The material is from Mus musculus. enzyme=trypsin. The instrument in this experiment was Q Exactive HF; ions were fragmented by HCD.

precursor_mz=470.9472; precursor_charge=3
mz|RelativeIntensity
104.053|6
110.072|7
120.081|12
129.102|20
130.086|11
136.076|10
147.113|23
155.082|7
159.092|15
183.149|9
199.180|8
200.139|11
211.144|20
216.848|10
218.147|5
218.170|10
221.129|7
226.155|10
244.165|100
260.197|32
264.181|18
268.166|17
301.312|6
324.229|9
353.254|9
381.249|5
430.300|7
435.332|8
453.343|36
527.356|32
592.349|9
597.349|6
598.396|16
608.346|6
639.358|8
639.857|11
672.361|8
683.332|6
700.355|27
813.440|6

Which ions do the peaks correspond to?
147.113 → y1
260.197 → y2
430.300 → y4
527.356 → y5
264.181 → y5^2
598.396 → y6
592.349 → y11^2
597.349 → b5
700.355 → b6
813.440 → b7
129.102 → y1-H2O
130.086 → y1-NH3
683.332 → b6-NH3
200.139 → a2
672.361 → a6
268.166 → internal PGL
381.249 → internal PGLI

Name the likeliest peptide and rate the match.
1) NIRVNCLAPGLIK - near certain, 99%